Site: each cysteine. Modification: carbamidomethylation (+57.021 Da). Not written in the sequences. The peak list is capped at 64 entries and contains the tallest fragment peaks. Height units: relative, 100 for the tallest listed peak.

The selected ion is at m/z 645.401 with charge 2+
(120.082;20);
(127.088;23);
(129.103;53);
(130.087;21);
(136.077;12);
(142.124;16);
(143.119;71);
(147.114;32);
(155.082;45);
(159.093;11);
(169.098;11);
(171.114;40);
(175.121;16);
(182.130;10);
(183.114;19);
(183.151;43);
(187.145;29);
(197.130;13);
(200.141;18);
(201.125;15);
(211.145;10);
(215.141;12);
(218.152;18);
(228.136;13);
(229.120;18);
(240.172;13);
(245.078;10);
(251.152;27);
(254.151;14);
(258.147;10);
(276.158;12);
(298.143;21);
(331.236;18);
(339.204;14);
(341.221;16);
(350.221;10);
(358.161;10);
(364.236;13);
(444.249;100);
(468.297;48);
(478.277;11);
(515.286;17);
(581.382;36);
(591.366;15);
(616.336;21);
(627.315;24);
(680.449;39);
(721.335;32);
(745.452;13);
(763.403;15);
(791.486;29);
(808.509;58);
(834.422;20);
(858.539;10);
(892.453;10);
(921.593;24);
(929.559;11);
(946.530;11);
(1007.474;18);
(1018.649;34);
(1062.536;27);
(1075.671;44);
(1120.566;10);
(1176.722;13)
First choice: LTGPIQVIHLAK, very strong
Mods: none | Formula: C60H104N16O15 | Bond coverage: 11 of 11 | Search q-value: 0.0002 | Species: Homo sapiens | Observed mass: 1288.787 Da | Order not fixed by the main ion series: none
Peak identities: 147.11 y1; 218.15 y2; 331.24 y3; 468.30 y4; 581.38 y5; 680.45 y6; 808.51 y7; 921.59 y8; 1018.65 y9; 1075.67 y10; 1176.72 y11; 215.14 b2; 129.10 y1-H2O; 130.09 y1-NH3; 200.14 y2-H2O; 201.13 y2-NH3; 791.49 y7-NH3; 197.13 b2-H2O; 254.15 b3-H2O; 187.15 a2; 339.20 internal-PIQ; 341.22 internal-IQV; 350.22 internal-VIH; 364.24 internal-IHL

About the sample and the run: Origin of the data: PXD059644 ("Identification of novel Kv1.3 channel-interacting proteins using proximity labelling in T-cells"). Species sampled: Homo sapiens. Recorded for this sample: strain: Jurkat clone E6-1; material: cells; medium: RPMI-1640 with 10% FBS. Cleavage enzyme: trypsin. Instrument: Q Exactive. Fragment m/z values are singly charged equivalents where a charge could be assigned, and as recorded otherwise.